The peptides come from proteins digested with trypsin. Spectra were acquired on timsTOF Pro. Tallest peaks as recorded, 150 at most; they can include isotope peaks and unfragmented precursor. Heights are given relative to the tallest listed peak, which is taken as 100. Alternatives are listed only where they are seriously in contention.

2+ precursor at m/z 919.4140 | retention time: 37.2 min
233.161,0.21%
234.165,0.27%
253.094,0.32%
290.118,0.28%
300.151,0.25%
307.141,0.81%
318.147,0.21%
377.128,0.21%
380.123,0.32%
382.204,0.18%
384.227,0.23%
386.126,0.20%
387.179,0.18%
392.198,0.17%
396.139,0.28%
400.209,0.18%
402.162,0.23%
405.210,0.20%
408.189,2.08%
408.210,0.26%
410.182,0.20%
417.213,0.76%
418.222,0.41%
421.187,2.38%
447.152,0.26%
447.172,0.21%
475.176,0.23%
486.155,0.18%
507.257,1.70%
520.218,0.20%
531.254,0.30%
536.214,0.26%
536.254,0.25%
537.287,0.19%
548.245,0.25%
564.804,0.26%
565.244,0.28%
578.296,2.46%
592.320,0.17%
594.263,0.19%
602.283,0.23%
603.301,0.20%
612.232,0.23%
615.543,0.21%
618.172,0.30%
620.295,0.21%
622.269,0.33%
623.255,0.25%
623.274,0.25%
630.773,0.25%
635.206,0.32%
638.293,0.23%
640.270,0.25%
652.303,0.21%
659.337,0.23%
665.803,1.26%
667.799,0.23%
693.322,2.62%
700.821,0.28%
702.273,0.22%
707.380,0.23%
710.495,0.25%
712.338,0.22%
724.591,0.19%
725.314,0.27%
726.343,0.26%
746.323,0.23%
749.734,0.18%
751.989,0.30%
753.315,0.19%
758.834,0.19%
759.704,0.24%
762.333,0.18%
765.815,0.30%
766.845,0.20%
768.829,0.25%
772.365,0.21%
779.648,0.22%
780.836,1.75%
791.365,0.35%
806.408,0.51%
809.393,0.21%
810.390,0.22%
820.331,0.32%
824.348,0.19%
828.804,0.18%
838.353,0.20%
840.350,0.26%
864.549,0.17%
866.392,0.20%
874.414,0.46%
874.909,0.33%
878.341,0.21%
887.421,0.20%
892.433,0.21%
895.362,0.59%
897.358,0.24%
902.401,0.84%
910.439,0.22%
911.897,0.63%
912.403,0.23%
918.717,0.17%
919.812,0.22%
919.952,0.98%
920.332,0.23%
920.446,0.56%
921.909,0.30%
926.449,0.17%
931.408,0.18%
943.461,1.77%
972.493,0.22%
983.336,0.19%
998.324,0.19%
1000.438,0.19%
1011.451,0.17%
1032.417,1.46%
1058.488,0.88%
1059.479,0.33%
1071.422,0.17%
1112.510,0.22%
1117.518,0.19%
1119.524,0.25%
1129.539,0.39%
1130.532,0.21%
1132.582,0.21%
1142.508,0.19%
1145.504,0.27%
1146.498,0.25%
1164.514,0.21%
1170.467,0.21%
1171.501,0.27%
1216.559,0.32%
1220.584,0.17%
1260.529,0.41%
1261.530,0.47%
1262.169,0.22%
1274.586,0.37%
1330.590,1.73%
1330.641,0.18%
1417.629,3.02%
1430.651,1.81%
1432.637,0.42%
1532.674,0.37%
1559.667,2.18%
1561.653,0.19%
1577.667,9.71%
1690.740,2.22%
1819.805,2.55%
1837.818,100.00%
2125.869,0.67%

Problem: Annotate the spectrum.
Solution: 307.14 y2, 408.19 y3, 507.26 y4, 578.30 y5, 693.32 y6, 806.41 y7, 943.46 y8, 1058.49 y9, 1216.56 y11, 1330.59 y13, 665.80 y13++, 1417.63 y14, 1577.67 y15, 1690.74 y16, 421.19 b3, 565.24 b5, 622.27 b6, 895.36 b9, 1032.42 b10, 1145.50 b11, 1260.53 b12, 630.77 b12++, 290.12 y2-NH3, 1112.51 y10-NH3, 1559.67 y15-H2O, 233.16 a2, 1837.82 precursor, 300.15 internal IDA, 623.27 b6 13C, 1146.50 b11 13C, 1261.53 b12 13C

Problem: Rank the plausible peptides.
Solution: FLC[+57.0215]SGGSADHIDAVTC[+57.0215]K
P(correct): 99%
Lower-ranked matches: nothing close

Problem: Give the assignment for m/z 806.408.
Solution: It is y7 at m/z 806.408: the last 7 residues (IDAVTCK), charge 1+.

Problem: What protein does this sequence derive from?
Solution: C3/C5 convertase (si:ch1073-280e3.1, A0A8C7UQQ3, Oncorhynchus mykiss), residues 714 to 730 (shared; other genes: 4).